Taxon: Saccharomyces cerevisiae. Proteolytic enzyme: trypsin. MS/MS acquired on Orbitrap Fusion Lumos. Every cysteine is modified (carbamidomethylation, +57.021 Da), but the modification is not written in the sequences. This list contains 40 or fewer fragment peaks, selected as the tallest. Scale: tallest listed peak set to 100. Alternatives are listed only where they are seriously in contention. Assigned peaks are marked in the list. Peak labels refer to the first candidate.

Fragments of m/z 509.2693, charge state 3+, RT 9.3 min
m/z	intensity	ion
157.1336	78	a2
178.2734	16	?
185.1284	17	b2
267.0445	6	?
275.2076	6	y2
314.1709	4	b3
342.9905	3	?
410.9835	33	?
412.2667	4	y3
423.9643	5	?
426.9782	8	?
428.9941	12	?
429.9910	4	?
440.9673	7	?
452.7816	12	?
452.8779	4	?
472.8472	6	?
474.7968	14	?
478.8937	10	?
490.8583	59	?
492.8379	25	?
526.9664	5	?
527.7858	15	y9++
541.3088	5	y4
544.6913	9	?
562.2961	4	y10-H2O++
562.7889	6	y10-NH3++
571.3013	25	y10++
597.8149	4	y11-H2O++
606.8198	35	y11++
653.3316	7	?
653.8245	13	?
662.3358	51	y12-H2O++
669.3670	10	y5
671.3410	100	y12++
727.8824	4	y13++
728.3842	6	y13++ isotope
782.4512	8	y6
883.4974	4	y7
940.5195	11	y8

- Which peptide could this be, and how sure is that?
  AIEASNGTIQEHKK (99%)

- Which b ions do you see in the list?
  b2 and b3.

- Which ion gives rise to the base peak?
  The identity of the m/z 671.3410 peak is y12++: the last 12 residues (EASNGTIQEHKK), charge 2+.

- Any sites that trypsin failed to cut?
  Yes, 1: after K13.